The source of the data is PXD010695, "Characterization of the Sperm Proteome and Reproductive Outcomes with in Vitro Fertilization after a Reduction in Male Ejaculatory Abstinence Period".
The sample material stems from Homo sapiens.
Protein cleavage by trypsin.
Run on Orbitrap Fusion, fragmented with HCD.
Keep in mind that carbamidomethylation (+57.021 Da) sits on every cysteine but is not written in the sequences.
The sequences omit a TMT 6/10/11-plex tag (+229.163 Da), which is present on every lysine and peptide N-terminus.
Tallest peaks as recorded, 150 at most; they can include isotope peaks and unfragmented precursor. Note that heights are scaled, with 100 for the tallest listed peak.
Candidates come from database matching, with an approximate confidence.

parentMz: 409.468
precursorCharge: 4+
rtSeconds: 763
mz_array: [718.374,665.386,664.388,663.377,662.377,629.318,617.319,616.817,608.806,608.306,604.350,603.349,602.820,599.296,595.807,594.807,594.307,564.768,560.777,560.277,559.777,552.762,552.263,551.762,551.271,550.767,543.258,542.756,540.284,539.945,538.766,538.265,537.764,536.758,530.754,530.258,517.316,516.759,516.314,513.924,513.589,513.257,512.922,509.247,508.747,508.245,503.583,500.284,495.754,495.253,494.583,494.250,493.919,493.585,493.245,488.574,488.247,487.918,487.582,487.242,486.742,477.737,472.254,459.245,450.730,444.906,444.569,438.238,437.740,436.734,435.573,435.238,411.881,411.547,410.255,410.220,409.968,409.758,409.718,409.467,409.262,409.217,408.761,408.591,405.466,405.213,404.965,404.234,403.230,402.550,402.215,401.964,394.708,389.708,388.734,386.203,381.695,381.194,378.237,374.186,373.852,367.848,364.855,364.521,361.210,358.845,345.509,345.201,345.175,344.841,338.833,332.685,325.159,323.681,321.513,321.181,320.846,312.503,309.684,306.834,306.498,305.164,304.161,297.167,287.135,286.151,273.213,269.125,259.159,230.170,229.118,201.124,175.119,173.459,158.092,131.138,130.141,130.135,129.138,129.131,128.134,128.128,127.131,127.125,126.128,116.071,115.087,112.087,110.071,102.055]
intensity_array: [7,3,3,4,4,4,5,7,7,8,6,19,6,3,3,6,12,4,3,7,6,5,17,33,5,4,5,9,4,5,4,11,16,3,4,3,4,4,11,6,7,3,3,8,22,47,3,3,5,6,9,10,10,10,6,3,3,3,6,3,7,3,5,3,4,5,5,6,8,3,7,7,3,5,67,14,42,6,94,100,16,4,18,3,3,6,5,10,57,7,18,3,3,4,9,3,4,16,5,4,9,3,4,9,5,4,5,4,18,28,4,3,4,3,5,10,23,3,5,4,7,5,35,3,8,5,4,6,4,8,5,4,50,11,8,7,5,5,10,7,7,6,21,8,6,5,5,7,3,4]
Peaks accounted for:
m/z 175.119: y(1)
m/z 304.161: y(2)
m/z 403.230: y(3)
m/z 516.314: y(4)
m/z 603.349: y(5)
m/z 718.374: y(6)
m/z 437.740: y(7) 2+
m/z 559.777: y(9) 2+
m/z 361.210: b(1)
m/z 259.159: b(2) 2+
m/z 323.681: b(3) 2+
m/z 381.194: b(4) 2+
m/z 459.245: b(5) 2+
m/z 306.498: b(5) 3+
m/z 516.759: b(6) 2+
m/z 344.841: b(6) 3+
m/z 560.277: b(7) 2+
m/z 373.852: b(7) 3+
m/z 616.817: b(8) 2+
m/z 411.547: b(8) 3+
m/z 444.569: b(9) 3+
m/z 487.582: b(10) 3+
m/z 158.092: y(1)-NH3
m/z 286.151: y(2)-H2O
m/z 287.135: y(2)-NH3
m/z 386.203: y(3)-NH3
m/z 486.742: y(8)-NH3 2+
m/z 550.767: y(9)-H2O 2+
m/z 500.284: b(2)-NH3
m/z 450.730: b(5)-NH3 2+
m/z 508.245: b(6)-NH3 2+
m/z 551.271: b(7)-H2O 2+
m/z 551.762: b(7)-NH3 2+
m/z 608.306: b(8)-NH3 2+
m/z 404.965: p-H2O 4+
m/z 405.213: p-NH3 4+
m/z 409.467: p 4+
m/z 201.124: int. SL
m/z 229.118: int. VE
m/z 472.254: int. RDSL
m/z 102.055: E immonium
m/z 112.087: R-NH3 immonium
m/z 230.170: whole tag
m/z 126.128: reporter
m/z 127.125: reporter
m/z 127.131: reporter
m/z 128.128: reporter
m/z 128.134: reporter
m/z 129.131: reporter
m/z 129.138: reporter
m/z 130.135: reporter
m/z 130.141: reporter
m/z 131.138: reporter
m/z 305.164: y(2) isotope
m/z 306.834: b(5) 3+ isotope
m/z 345.175: b(6) 3+ isotope
m/z 345.509: b(6) 3+ 2nd isotope
m/z 374.186: b(7) 3+ isotope
m/z 381.695: b(4) 2+ isotope
m/z 404.234: y(3) isotope
m/z 405.466: p-NH3 4+ isotope
m/z 409.718: p 4+ isotope
m/z 409.968: p 4+ 2nd isotope
m/z 410.220: p 4+ 3rd isotope
m/z 411.881: b(8) 3+ isotope
m/z 438.238: y(7) 2+ isotope
m/z 444.906: b(9) 3+ isotope
m/z 487.242: y(8)-NH3 2+ isotope
m/z 487.918: b(10) 3+ isotope
m/z 508.747: b(6)-NH3 2+ isotope
m/z 509.247: b(6)-NH3 2+ 2nd isotope
m/z 517.316: y(4) isotope
m/z 552.263: b(7)-NH3 2+ isotope
m/z 552.762: b(7)-NH3 2+ 2nd isotope
m/z 560.777: b(7) 2+ isotope
m/z 604.350: y(5) isotope
m/z 608.806: b(8)-NH3 2+ isotope
m/z 617.319: b(8) 2+ isotope
Ranking:
1) MREDRDSLVER 99%
Modified residues: only the fixed ones | Theoretical neutral mass: 1633.8409 Da | Matched intensity: 66% | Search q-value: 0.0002 | Species: Homo sapiens | Observed mass: 1633.843 Da | Order not fixed by the main ion series: none